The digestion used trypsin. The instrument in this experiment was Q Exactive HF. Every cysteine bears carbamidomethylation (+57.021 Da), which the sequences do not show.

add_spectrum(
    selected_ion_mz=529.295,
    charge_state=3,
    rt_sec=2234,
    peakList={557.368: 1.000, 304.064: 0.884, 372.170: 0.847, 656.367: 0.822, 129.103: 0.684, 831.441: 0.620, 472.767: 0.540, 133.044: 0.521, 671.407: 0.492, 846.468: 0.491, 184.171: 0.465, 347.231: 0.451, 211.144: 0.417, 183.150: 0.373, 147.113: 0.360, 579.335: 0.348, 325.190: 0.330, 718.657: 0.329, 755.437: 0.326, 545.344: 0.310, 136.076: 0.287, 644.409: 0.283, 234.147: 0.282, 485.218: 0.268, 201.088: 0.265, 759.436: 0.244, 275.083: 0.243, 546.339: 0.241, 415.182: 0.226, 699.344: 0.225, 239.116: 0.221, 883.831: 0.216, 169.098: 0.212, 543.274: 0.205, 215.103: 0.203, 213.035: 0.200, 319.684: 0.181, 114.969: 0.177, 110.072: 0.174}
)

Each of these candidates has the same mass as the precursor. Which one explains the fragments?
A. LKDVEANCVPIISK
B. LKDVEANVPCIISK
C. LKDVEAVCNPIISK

The answer is C. Ion types: b and y; matched: 5 for A, 4 for B and 8 for C.

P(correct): 0.99
Labelled peaks: 557.368 -> y5 | 656.367 -> b6 | 129.103 -> y1-H2O | 831.441 -> y7 | 133.044 -> imm. C(cam) | 671.407 -> y6 | 347.231 -> y3 | 147.113 -> y1 | 325.190 -> int NPI | 755.437 -> b7 | 234.147 -> y2 | 485.218 -> int CNPI | 415.182 -> int DVEA | 319.684 -> b6-H2O 2+